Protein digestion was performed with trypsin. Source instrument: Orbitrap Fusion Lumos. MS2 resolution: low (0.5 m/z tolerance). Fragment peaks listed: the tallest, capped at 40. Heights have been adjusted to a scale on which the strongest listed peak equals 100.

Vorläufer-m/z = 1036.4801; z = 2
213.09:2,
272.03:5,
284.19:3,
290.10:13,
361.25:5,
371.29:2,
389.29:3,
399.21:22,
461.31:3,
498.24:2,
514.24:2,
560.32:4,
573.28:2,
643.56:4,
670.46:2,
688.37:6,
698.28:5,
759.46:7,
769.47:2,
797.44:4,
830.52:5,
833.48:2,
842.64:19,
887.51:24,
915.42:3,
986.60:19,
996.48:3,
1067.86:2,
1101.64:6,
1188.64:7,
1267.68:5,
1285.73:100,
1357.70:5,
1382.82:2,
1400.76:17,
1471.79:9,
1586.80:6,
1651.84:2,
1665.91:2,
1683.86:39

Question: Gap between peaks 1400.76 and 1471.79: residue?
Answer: The gap is 71.03, which matches alanine (A), residue mass 71.04.

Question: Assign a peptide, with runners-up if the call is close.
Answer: SSDVPDADPSDVGAAQVTNAR
Match confidence: 99%

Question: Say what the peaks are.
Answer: b3-H2O = 272.03; b3 = 290.10; a4 = 361.25; b4-H2O = 371.29; b4 = 389.29; y4 = 461.31; y5 = 560.32; a6 = 573.28; y13^2+ = 643.56; y6-H2O = 670.46; y6 = 688.37; b8-H2O = 769.47; y8 = 830.52; y17^2+ = 842.64; y9 = 887.51; y10 = 986.60; y11 = 1101.64; y12 = 1188.64; y13-H2O = 1267.68; y13 = 1285.73; y14-H2O = 1382.82; y14 = 1400.76; y15 = 1471.79; y16 = 1586.80; y17-H2O = 1665.91; y17 = 1683.86

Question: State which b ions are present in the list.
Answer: b3 and b4.

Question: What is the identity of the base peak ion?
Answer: m/z 1285.73, ion y13, the last 13 residues (PSDVGAAQVTNAR), charge 1+.

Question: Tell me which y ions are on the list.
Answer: y4, y5, y6, y8, y9, y10, y11, y12, y13, y14, y15, y16 and y17.